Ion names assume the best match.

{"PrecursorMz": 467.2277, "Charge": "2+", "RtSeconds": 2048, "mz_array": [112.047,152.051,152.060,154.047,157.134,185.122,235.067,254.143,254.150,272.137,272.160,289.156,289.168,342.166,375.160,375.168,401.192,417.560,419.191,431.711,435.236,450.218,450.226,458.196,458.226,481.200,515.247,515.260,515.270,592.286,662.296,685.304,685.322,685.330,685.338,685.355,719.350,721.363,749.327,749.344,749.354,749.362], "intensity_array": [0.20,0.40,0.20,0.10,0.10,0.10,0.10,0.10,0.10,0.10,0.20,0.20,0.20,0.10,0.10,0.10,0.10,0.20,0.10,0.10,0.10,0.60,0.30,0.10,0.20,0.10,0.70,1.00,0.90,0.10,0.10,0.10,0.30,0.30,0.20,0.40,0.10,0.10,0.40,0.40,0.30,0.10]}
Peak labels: 515.260 = y4; 749.327 = y6; 685.330 = y6-CH4SO; 272.160 = b3; 458.226 = p-H2O²⁺; 157.134 = a2; 254.150 = b3-H2O; 272.137 = y2-NH3; 375.168 = y6²⁺; 401.192 = b4-H2O; 419.191 = b4; 431.711 = y7²⁺; 662.296 = y5
Sequence: ALSM[+15.9949]PENR (99%)
Mods: oxidation on M4
Formula: C37H64N12O14S
Monoisotopic mass: 932.4386 Da
Order not fixed by the main ion series: P5-R8

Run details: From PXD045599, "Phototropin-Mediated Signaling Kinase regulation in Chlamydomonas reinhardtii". The sample was taken from Chlamydomonas reinhardtii. The enzyme used for digestion was trypsin. Acquired on TripleTOF 5600.